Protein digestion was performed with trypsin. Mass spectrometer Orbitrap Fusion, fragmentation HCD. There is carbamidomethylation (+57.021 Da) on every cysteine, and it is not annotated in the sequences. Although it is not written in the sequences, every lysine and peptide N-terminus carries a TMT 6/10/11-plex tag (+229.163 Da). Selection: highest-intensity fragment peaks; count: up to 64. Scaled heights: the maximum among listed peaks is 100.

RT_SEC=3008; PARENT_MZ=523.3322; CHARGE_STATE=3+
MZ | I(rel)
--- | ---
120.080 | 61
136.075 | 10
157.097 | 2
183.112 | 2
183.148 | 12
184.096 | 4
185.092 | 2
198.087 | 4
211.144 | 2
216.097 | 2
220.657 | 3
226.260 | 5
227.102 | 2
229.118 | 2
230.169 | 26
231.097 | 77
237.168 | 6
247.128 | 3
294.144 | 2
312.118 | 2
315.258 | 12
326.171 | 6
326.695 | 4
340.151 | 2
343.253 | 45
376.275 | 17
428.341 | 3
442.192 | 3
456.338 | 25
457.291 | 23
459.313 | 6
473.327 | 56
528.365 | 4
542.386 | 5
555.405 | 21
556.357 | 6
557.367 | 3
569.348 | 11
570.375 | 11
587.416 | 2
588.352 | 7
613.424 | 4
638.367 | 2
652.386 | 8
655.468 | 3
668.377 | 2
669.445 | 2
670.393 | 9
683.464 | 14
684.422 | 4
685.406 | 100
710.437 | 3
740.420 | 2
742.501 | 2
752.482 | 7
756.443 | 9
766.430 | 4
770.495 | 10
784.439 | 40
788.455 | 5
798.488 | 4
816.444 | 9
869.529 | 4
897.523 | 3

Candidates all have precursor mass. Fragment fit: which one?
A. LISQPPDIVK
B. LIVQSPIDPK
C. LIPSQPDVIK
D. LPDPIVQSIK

Selected: B, LIVQSPIDPK. Count the b and y ions that match: 3 for A, 10 for B, 3 for C and 3 for D.

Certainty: highly likely
Fragment matches: y1+ (376.275), y2+ (473.327), y2++ (237.168), y3+ (588.352), y5+ (798.488), b1+ (343.253), b2+ (456.338), b3+ (555.405), b4+ (683.464), b5+ (770.495), b5-H2O+ (752.482), a1+ (315.258), a2+ (428.341), a4+ (655.468), a5+ (742.501), int(PID) (326.171), intact tag (230.169)